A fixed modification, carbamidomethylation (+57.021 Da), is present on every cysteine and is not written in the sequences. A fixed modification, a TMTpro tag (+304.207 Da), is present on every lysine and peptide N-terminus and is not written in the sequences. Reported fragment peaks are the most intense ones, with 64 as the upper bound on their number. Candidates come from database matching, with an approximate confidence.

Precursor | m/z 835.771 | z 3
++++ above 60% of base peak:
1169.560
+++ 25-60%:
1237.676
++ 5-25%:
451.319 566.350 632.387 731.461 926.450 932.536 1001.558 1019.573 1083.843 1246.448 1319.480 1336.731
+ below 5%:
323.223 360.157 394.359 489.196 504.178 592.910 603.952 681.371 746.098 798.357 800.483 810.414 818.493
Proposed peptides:
1) VLDVSNSFAVPFDEDDK - very strong, 99%
Formula: C100[13C]14H175N21[15N]4O37
Intensity explained: 82%
Bond coverage: 11 of 16
Protein: 26S proteasome non-ATPase regulatory subunit 7 (PSMD7, P51665)
Species: Homo sapiens
Neutral mass: 2504.291 Da
Order not fixed by the main ion series: V1-D3, F8-A9, P11-D13
Peak assignments:
* 451.319 = y(1)
* 566.350 = y(2)
* 681.371 = y(3)
* 810.414 = y(4)
* 1169.560 = y(7)
* 632.387 = b(3)
* 731.461 = b(4)
* 818.493 = b(5)
* 932.536 = b(6)
* 1019.573 = b(7)
* 1237.676 = b(9)
* 1336.731 = b(10)
* 800.483 = b(5)-H2O
* 1001.558 = b(7)-H2O
* 360.157 = int. PFD
* 489.196 = int. PFDE

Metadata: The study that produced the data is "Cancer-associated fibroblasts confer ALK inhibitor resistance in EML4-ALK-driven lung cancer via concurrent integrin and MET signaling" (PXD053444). The sample comes from Homo sapiens. Sample conditions: run type: fraction series; extract: whole proteome (no phospho-enrichment); tmt channels: vehicle (DMSO) or ALK inhibitor (AL1), monoculture or coculture with fibroblasts, 4 replicates each; fraction: 15. The digesting enzyme was trypsin. Tandem mass spectra were obtained on Q Exactive.